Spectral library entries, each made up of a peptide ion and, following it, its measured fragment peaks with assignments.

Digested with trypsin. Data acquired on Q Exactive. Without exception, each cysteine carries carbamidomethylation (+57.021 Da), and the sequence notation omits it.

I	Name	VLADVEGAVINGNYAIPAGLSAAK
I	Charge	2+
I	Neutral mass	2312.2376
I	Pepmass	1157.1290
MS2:
714.417 | 1000 y8
399.224 | 118 b4
185.165 | 113 a2
376.219 | 108 y4
213.160 | 96 b2
311.207 | 72
226.120 | 65 internal-PAG
755.395 | 63 b8
300.156 | 61 internal-LAD
546.326 | 52 y6
1460.788 | 50
479.259 | 45
1346.723 | 42 y14
827.494 | 41 y9
442.561 | 40
503.188 | 39
1459.756 | 37
1735.685 | 37
543.243 | 36
616.269 | 36
1233.663 | 35
426.237 | 35 internal-PAGLS
898.542 | 34 y10
568.313 | 34
286.141 | 33 internal-ADV
696.401 | 32 y8-H2O
1527.114 | 32
187.108 | 30
229.118 | 29 internal-VE
218.150 | 29 y2
366.176 | 29
540.320 | 27
411.221 | 27
1063.361 | 27
849.720 | 27
524.314 | 25
599.239 | 25
442.616 | 25
497.273 | 25 internal-PAGLSA
228.134 | 24 internal-IN
617.363 | 23 y7
147.112 | 20 y1
289.185 | 20 y3
169.097 | 19 internal-PA
437.214 | 19
339.166 | 19
284.198 | 17 b3
216.118 | 16
END
Estimated confidence: 0.99

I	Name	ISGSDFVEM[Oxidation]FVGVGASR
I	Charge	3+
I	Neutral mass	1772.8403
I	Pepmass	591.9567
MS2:
546.302 | 1000 y6
120.081 | 816 imm. F
129.103 | 415 internal-VG-CO
355.071 | 415
390.210 | 289 y4
136.076 | 262
285.011 | 262
645.366 | 217 y7
215.140 | 145
203.102 | 143
175.119 | 140 y1
197.129 | 137
792.435 | 134 y8
173.129 | 134 a2
245.125 | 119 y2-NH3
299.063 | 117
147.113 | 114
213.087 | 110
259.076 | 96 internal-EM[Oxidation]-H2O
1004.500 | 84
260.200 | 75
310.212 | 73
239.094 | 66
183.149 | 62
418.995 | 61
130.087 | 57
211.144 | 55
489.279 | 55 y5
187.144 | 55
347.121 | 54 internal-SGSD
793.423 | 53
201.124 | 52 b2
277.085 | 50 internal-EM[Oxidation]
115.087 | 46
317.174 | 45
858.343 | 45
315.179 | 43 y3-H2O
103.055 | 43
214.120 | 42 internal-GVG
341.145 | 41
221.085 | 39
247.144 | 37 internal-FV
526.452 | 36
167.057 | 36
333.189 | 36 y3
157.098 | 31 internal-VG
226.156 | 31
199.181 | 31
316.164 | 29 y3-NH3
263.107 | 29
344.980 | 29
285.155 | 28 internal-GVGA
183.114 | 28 b2-H2O
110.072 | 27
213.160 | 25
149.044 | 25
107.797 | 25
260.084 | 23
137.840 | 22
140.285 | 22
124.255 | 21
116.070 | 21
END
Estimated confidence: 0.99